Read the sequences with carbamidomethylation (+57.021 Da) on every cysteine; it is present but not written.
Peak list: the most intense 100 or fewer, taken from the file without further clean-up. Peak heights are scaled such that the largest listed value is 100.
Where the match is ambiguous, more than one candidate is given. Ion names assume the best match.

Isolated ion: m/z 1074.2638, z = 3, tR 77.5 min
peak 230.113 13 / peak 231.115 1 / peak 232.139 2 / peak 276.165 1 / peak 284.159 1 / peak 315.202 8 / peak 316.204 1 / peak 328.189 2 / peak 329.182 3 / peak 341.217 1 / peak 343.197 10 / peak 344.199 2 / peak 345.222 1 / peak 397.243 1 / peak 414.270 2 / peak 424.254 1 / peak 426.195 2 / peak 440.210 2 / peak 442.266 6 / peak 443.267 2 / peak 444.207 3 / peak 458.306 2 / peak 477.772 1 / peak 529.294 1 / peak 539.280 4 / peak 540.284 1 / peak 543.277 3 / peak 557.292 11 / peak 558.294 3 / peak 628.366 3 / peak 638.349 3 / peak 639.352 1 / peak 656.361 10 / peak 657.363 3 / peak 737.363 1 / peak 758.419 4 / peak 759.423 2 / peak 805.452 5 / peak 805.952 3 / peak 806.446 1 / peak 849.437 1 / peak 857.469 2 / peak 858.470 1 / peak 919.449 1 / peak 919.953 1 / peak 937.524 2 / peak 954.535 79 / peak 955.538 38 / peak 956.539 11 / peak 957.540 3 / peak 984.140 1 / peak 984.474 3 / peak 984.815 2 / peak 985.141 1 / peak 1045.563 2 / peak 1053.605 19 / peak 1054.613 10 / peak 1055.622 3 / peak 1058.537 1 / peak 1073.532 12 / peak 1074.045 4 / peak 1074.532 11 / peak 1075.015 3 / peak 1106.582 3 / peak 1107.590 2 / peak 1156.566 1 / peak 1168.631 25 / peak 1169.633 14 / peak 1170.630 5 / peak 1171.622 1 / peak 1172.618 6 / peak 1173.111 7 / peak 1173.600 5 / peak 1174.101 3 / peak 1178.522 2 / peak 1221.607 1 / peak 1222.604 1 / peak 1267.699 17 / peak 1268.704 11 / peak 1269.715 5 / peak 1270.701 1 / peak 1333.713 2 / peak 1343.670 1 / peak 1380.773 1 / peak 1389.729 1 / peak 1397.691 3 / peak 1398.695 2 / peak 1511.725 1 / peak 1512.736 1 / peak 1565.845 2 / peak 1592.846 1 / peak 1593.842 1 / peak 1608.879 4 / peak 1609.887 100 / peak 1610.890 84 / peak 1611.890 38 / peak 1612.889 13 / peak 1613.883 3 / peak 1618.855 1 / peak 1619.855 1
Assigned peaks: y13 1397.691; y14 1511.725; y3-H2O 329.182; y25-H2O++ 1380.773; p++ 1610.890; y13 iso1 1398.695; y14 iso1 1512.736
Rank 1: SKNILFVINKPDVLKNPASDTYIVFGEAK, probability 60%
Measured neutral mass: 3219.770 Da

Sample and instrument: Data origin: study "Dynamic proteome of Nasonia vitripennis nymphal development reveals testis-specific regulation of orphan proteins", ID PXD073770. Origin (species): Nasonia vitripennis. Digestion of the proteins employed trypsin. Spectrometer: Q Exactive HF.